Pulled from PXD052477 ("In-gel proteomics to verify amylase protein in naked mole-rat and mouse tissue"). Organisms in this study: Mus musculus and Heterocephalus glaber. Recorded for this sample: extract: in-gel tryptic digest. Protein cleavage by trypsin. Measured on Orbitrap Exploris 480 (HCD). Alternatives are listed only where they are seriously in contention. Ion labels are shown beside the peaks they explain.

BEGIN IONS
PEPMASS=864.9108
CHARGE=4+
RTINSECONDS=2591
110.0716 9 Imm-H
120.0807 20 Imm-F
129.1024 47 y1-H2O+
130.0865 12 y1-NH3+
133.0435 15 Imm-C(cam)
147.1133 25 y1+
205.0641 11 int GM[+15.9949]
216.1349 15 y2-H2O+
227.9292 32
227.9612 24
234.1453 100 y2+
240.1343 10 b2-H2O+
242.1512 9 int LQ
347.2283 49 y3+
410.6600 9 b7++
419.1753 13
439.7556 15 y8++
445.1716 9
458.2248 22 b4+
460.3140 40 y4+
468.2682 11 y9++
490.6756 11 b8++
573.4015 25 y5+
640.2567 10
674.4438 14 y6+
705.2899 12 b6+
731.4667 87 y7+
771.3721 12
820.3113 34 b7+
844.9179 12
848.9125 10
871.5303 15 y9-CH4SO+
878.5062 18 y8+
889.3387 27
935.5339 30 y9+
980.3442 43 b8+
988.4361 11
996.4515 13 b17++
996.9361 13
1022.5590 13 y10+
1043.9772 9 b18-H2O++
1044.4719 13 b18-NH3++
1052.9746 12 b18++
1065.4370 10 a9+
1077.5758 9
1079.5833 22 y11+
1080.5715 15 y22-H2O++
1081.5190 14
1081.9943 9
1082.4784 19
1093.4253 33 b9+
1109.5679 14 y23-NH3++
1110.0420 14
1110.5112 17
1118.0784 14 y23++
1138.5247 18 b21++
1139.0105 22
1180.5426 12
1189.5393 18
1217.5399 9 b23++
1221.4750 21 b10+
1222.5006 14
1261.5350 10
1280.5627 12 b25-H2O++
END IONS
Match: KEAESC[+57.0215]DC[+57.0215]LQGFQLTHSLGGGTGSGM[+15.9949]GTLLISK via the M+1 peak (prob. 0.60); KEAESC[+57.0215]DC[+57.0215]LQ[+0.9840]GFQLTHSLGGGTGSGM[+15.9949]GTLLISK (prob. 0.25)
Neutral mass: 3455.614 Da (M+1 peak)